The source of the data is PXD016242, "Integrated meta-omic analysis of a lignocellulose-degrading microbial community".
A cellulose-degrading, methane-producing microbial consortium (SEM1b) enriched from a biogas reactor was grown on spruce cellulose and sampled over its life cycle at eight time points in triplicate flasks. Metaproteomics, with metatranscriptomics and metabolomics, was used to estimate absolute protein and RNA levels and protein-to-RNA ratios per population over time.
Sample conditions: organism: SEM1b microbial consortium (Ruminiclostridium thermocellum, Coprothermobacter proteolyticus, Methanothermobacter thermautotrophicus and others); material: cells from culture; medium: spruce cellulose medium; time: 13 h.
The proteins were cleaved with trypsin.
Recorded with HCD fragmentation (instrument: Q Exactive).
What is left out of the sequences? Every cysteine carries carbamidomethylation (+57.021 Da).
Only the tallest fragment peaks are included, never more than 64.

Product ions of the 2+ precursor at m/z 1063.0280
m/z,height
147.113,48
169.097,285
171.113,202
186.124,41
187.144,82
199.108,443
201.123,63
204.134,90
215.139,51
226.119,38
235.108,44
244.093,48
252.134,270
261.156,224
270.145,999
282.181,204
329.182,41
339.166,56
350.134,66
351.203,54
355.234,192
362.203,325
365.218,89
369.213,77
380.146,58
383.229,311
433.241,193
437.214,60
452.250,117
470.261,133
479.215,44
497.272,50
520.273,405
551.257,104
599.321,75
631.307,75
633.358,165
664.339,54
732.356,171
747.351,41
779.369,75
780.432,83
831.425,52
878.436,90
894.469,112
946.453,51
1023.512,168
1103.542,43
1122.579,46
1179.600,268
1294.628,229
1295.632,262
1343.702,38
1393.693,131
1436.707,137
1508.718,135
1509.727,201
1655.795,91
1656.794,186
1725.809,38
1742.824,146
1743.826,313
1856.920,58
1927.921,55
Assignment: TPALSFDVDGVENFLSATGGK (0.99)
Formula: C94H145N23O33; Cleavages seen: 19 of 20; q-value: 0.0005; Protein's organism: Acetivibrio thermocellus; Measured neutral mass: 2124.041 Da; Residues the ladder does not order: T1-P2
Ions assigned: 270.145 b3 | 199.108 b2 | 520.273 y6 | 362.203 y4 | 383.229 b4 | 169.097 int(PA) | 252.134 b3-18 | 1179.600 y12 | 1295.632 y13 isotope | 1294.628 y13 | 261.156 y3 | 282.181 int(PAL) | 171.113 a2 | 1509.727 y15 isotope | 433.241 y5 | 355.234 a4 | 732.356 b7 | 1023.512 y10 | 633.358 y7 | 1742.824 y17 | 1508.718 y15 | 470.261 b5 | 1393.693 y14 | 452.250 b5-18 | 894.469 y9 | 1655.795 y16 | 204.134 y2 | 365.218 b4-18 | 780.432 y8 | 369.213 int(PALS) | 599.321 b6-18 | 631.307 int(PALSFD) | 350.134 int(SFD) | 201.123 int(LS) | 831.425 b8 | 946.453 b9 | 147.113 y1 | 244.093 int(EN) | 1122.579 y11 | 235.108 int(SF) | 186.124 y2-18 | 1725.809 y17-17